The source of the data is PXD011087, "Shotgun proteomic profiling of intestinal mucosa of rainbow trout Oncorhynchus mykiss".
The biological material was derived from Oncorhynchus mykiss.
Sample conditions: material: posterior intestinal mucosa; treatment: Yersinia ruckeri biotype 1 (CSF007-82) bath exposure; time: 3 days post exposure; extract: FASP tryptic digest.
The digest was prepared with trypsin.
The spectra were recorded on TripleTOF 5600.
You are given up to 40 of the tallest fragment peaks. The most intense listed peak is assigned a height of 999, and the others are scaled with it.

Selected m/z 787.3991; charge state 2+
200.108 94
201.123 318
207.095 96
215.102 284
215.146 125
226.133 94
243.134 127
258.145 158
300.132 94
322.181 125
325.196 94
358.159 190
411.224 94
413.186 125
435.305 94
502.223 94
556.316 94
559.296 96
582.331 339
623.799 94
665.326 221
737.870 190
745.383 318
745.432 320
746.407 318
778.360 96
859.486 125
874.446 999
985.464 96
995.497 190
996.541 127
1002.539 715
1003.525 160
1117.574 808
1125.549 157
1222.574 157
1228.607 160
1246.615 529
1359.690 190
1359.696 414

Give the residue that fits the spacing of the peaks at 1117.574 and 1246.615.
The gap is 129.041, which matches glutamate (E), residue mass 129.043.

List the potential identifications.
VDLEDKEYFLFR (prob. 99%)

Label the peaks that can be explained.
215.102	b2
243.134	internal LE
258.145	internal KE
322.181	y2
358.159	internal DLE
559.296	y8++
582.331	y4
623.799	y9++
737.870	y11++
874.446	y6
1002.539	y7
1117.574	y8
1228.607	y9-H2O
1246.615	y9
1359.696	y10

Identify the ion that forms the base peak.
That peak, m/z 874.446, is y6: the last 6 residues (EYFLFR), charge 1+.

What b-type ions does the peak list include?
b2.

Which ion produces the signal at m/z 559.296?
At m/z 559.296: y8++, corresponding to the last 8 residues (DKEYFLFR), charge 2+.

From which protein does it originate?
10 kDa heat shock protein, mitochondrial (LOC110520238, A0A8C7QCK2), residues 89 to 100.